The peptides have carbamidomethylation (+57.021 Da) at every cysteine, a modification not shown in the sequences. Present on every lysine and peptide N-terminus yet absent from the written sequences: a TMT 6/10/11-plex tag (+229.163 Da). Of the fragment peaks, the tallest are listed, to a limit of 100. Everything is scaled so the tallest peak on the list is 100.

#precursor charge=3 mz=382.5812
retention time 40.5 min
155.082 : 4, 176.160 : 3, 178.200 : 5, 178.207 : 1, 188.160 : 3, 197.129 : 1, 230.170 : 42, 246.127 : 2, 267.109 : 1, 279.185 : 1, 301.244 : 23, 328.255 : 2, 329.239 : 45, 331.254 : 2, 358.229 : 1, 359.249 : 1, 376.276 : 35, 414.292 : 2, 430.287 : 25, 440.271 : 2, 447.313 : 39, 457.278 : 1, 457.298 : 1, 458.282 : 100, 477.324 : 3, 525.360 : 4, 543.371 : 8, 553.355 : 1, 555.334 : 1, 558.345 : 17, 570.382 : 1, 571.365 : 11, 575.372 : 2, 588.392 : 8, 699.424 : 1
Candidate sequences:
- VELAGAK - 95%
Monoisotopic mass: 1144.7222 Da | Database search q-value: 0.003 | Protein: Septin-9 (Septin9, Q80UG5) | Residues: 93-99 | Stretches of unproven order: A4-G5
Peak labels:
whole tag	230.170
a1	301.244
b1	329.239
y1-NH3	359.249
y1	376.276
a2	430.287
b2-H2O	440.271
y2	447.313
b2	458.282
a3	543.371
b3-H2O	553.355
y4-NH3	558.345
b3	571.365
y4	575.372
b5	699.424

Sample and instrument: Organism(s): Mus musculus. Recorded for this sample: run type: fraction series; material: liver; genotype: Hlcs floxed; time: 24 h fasted; tmt mix: eGFP-injected control and iCre-injected Hlcs liver knockout; fraction: 5. The peptides result from digestion with trypsin. Instrument used: Orbitrap Fusion Lumos. Fragmentation used: HCD.